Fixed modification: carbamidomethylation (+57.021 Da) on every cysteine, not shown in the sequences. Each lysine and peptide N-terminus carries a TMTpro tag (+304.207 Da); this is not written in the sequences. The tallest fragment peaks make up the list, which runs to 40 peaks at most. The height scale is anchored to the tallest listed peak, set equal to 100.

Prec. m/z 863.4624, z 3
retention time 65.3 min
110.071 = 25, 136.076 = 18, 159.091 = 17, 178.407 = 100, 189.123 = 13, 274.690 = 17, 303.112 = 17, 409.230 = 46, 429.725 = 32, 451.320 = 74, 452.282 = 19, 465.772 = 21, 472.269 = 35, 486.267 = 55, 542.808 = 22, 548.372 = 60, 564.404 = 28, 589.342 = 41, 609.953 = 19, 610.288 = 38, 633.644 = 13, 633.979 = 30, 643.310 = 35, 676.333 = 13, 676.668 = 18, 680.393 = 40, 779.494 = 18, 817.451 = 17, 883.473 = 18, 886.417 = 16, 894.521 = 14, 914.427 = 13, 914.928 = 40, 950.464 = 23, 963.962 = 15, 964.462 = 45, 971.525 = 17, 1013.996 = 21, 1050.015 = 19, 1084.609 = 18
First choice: FHPDGLIFGTGTM(+15.99)DSQIK (0.99)
Mods: oxidation on M13
Formula: C104[13C]14H184N24[15N]4O34S
Theoretical neutral mass: 2587.3602 Da
Backbone bonds with an ion: 9 of 17
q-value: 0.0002
From protein: Pre-mRNA-processing factor 19 (PRPF19, Q9UMS4)
Order taken from the database: P3-G5, F8-M13, S15-Q16
Assigned peaks:
110.071 = 25 "Imm-H", 136.076 = 18 "?", 159.091 = 17 "?", 178.407 = 100 "?", 189.123 = 13 "?", 274.690 = 17 "?", 303.112 = 17 "?", 409.230 = 46 "?", 429.725 = 32 "b5(2+)", 451.320 = 74 "y1", 452.282 = 19 "b1", 465.772 = 21 "?", 472.269 = 35 "?", 486.267 = 55 "b6(2+)", 542.808 = 22 "b7(2+)", 548.372 = 60 "?", 564.404 = 28 "y2", 589.342 = 41 "b2", 609.953 = 19 "?", 610.288 = 38 "?", 633.644 = 13 "?", 633.979 = 30 "?", 643.310 = 35 "?", 676.333 = 13 "?", 676.668 = 18 "?", 680.393 = 40 "?", 779.494 = 18 "y4", 817.451 = 17 "?", 883.473 = 18 "?", 886.417 = 16 "?", 894.521 = 14 "y5", 914.427 = 13 "?", 914.928 = 40 "?", 950.464 = 23 "?", 963.962 = 15 "?", 964.462 = 45 "?", 971.525 = 17 "b6", 1013.996 = 21 "?", 1050.015 = 19 "?", 1084.609 = 18 "b7"

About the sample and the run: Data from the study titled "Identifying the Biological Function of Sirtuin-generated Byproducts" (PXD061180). The sample was obtained from Homo sapiens. The sample: strain: HCT116; material: cell lysate; extract: soluble fraction after 48-58 °C heat gradient; multiplexed treatments: water control, O-acetyl-ADP-ribose, ADP-ribose, nicotinamide, NAD, AMP (1 mM each). The digest was prepared with trypsin. The measurements used Orbitrap Fusion Lumos as the mass spectrometer and HCD for fragmentation.